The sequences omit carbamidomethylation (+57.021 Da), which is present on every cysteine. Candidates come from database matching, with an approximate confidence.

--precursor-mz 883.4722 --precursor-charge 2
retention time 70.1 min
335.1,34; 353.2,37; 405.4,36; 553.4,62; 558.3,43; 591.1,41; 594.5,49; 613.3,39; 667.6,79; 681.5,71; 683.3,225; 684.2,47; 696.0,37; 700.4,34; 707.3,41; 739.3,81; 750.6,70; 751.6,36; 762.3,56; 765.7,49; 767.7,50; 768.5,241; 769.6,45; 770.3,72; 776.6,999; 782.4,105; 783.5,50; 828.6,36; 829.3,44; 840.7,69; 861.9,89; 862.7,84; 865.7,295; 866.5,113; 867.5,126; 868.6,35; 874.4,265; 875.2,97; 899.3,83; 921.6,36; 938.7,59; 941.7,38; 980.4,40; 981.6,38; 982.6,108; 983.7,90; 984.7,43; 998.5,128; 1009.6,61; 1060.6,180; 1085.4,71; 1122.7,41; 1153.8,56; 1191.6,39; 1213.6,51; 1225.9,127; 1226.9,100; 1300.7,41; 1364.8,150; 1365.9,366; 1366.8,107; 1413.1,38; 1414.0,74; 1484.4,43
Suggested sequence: DIEQASLAAVSQSLATR(+6)
Assignment confidence: 0.99
Modified residues: a heavy SILAC label on R17 | Molecular formula: C67[13C]6H126N22O28 | Source protein: Talin-2 (Tln2, Q71LX4) | Position in protein: 1677-1693 | Observed mass: 1764.930 Da | Stretches of unproven order: D1-S6, A15-R17
Marked peaks: 335.1 (y3-H2O); 353.2 (y3); 553.4 (y5); 681.5 (y6); 739.3 (b7-H2O); 768.5 (y7); 867.5 (y8); 868.6 (y8 isotope); 874.4 (prec-H2O 2+); 899.3 (b9); 921.6 (y9-NH3); 938.7 (y9); 980.4 (b10-H2O); 998.5 (b10); 1009.6 (y10); 1085.4 (b11); 1122.7 (y11); 1191.6 (y12-H2O); 1213.6 (b12); 1300.7 (b13)

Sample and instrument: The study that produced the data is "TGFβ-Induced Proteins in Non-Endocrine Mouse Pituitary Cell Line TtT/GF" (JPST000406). Origin (species): Mus musculus. The sample: strain: TtT/GF; material: cultured cells; silac mix: vehicle (light) and TGFβ (heavy); fraction: fraction 2. The protease used was trypsin. Instrument of acquisition: LTQ Orbitrap. MS2 resolution: low (0.5 m/z tolerance).